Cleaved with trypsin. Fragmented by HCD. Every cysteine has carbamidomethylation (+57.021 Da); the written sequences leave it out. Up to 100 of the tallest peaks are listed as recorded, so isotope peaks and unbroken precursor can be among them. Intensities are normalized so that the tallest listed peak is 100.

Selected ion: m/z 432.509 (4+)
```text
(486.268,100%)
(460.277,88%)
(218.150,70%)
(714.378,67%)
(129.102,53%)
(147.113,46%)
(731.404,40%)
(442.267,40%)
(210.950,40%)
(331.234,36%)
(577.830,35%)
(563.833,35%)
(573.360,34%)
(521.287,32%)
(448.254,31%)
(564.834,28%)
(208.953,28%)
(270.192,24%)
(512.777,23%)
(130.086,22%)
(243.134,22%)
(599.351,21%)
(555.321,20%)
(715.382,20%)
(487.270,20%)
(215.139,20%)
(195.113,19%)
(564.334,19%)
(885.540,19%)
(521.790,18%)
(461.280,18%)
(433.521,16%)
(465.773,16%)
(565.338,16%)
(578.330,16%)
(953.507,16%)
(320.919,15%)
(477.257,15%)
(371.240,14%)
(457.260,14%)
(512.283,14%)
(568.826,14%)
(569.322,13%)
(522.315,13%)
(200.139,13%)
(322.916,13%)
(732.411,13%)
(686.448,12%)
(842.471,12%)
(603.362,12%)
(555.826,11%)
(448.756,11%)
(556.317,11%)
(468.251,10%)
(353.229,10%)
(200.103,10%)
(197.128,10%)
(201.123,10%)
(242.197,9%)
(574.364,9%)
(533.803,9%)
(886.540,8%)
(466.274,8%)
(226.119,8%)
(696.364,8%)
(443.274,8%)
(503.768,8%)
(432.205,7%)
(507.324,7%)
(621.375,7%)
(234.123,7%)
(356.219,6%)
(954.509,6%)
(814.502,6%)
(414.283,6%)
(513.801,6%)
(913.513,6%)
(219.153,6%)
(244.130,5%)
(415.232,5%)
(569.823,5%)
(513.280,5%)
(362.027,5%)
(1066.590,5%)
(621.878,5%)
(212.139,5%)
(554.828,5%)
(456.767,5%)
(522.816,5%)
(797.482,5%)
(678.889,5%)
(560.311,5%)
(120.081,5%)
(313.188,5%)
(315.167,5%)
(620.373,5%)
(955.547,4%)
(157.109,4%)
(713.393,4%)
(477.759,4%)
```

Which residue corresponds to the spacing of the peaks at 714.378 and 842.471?
The two peaks differ by 128.093; this matches lysine (K), residue mass 128.095.

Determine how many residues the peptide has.
15 residues in total.

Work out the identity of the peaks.
147.11  y1
218.15  y2
331.23  y3
460.28  y4
573.36  y5
686.45  y6
814.50  y7
885.54  y8
507.32  y9^2
621.38  y11^2
678.89  y12^2
270.19  b2
371.24  b3
486.27  b4
599.35  b5
714.38  b6
842.47  b7
913.51  b8
457.26  b8^2
521.29  b9^2
577.83  b10^2
129.10  y1-H2O
130.09  y1-NH3
200.14  y2-H2O
201.12  y2-NH3
442.27  y4-H2O
797.48  y7-NH3
556.32  y10-NH3^2
353.23  b3-H2O
696.36  b6-H2O
448.25  b8-H2O^2
512.28  b9-H2O^2
512.78  b9-NH3^2
568.83  b10-H2O^2
242.20  a2
197.13  int LT-H2O
200.10  int AQ
215.14  int LT
243.13  int LE
244.13  int DK
313.19  int AQL
315.17  int DKA
356.22  int LLE
219.15  y2 isotope
443.27  y4-H2O isotope
448.76  b8-H2O^2 isotope
461.28  y4 isotope
487.27  b4 isotope
513.28  b9-NH3^2 isotope
521.79  b9^2 isotope
569.32  b10-H2O^2 isotope
569.82  b10-H2O^2 2nd isotope
574.36  y5 isotope
578.33  b10^2 isotope
621.88  y11^2 isotope
715.38  b6 isotope
886.54  y8 isotope

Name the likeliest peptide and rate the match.
  RLTDLDKAQLLEIAK	99%